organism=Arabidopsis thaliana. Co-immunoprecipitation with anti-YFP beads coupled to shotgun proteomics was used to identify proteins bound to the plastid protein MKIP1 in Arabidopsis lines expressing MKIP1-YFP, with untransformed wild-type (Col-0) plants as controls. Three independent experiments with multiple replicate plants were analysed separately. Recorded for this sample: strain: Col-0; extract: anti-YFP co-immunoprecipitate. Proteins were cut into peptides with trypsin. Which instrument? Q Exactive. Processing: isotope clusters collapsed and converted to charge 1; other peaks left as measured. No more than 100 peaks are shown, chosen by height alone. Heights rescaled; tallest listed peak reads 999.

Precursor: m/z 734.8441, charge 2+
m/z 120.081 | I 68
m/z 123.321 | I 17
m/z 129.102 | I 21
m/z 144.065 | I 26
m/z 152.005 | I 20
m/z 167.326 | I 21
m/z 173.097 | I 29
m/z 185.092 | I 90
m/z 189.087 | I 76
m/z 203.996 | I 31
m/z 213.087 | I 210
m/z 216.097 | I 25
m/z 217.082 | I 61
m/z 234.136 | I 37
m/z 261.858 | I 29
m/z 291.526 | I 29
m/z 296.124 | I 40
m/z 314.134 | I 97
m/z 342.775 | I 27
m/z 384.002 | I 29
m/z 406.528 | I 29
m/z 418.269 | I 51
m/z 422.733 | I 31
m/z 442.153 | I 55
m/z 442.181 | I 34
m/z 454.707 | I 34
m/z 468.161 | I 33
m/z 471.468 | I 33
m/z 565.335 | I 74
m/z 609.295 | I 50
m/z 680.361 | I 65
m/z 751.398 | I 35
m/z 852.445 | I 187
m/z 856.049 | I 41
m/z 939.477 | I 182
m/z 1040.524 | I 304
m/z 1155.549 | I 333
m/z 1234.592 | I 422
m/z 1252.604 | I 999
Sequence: DTPDTSTADFGLTK
Confidence: 99%
PTMs: none
Precursor mass error: +0.5 ppm
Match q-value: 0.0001
Precursor neutral mass: 1467.674 Da
Marked peaks:
ion	m/z
Imm-F	120.081
y_1-H2O	129.102
int PD-CO	185.092
a_2	189.087
int PD	213.087
b_2	217.082
b_3-H2O	296.124
b_3	314.134
y_4	418.269
y_5	565.335
y_6	680.361
y_7	751.398
y_8	852.445
y_9	939.477
y_10	1040.524
y_11	1155.549
y_12-H2O	1234.592
y_12	1252.604